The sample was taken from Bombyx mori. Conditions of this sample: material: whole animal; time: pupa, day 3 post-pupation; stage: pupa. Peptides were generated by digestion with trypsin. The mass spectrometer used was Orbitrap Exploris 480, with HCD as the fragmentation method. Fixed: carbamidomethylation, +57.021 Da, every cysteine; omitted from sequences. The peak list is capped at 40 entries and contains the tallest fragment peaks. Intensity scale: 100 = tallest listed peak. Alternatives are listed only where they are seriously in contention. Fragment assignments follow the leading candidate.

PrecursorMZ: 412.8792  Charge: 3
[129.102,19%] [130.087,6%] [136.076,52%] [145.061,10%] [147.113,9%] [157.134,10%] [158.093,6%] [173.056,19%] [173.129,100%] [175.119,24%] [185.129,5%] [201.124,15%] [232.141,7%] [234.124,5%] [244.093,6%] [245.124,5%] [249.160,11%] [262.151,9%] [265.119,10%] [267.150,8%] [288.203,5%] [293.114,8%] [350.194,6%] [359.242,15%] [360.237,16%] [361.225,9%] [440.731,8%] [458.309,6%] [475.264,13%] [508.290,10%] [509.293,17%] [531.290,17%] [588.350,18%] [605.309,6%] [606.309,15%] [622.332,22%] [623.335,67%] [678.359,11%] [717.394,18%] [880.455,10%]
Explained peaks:
y1 +K	147.113
y3 +GR	360.237
y4 +D	475.264
y5 +L	588.350
y6 +E	717.394
y7 +Y	880.455
y7²⁺	440.731
b2 +DG	173.056
b3 +A	244.093
y1-H2O	129.102
y1-NH3	130.087
y6-H2O²⁺	350.194
a2	145.061
imm Y	136.076
Match: DGALYELDGRK
Chance of being right: 99%
Mods: none; Elemental formula: C53H85N15O19; Calculated monoisotopic mass: 1235.6146 Da; Mass error: +0.9 ppm; Explained intensity: 33%; Bonds covered: 8 of 10; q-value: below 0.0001; Precursor neutral mass: 1235.616 Da; Residues whose order the peaks leave open: D1-G2, G9-R10